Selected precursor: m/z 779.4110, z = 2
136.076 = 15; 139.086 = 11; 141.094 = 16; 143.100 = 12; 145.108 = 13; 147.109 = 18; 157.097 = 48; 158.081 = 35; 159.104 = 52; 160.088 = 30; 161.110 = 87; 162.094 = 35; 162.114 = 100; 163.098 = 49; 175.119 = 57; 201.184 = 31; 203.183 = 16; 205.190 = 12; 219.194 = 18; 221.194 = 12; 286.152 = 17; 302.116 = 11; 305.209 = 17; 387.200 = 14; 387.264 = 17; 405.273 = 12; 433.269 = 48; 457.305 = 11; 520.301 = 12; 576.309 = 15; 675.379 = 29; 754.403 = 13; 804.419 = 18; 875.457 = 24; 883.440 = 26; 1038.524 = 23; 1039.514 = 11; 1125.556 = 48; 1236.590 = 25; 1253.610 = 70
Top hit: [+304.2054]-QSYAEVTATQR
How sure: 99%
Modified residues: an iTRAQ 8-plex tag on the N-terminus; Chemical formula: C59[13C]7H108N19[15N]O23; Mass error: -1.7 ppm; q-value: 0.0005; Protein match: PspA/IM30 family protein (PTTT1_LOCUS54955, A0A8J9U0R0); Location: 8-18; Species: Phaeodactylum tricornutum; Measured neutral mass: 1556.807 Da
Assigned peaks: 175.119 is y1 | 576.309 is y5 | 675.379 is y6 | 804.419 is y7 | 875.457 is y8 | 1038.524 is y9 | 1125.556 is y10 | 433.269 is b1 | 520.301 is b2 | 754.403 is b4 | 883.440 is b5 | 286.152 is y2-17 | 387.200 is y3-17 | 405.273 is a1 | 136.076 is imm. Y

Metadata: Biological source: Phaeodactylum tricornutum. Enzyme: trypsin. The mass spectrometer was LTQ Orbitrap Velos.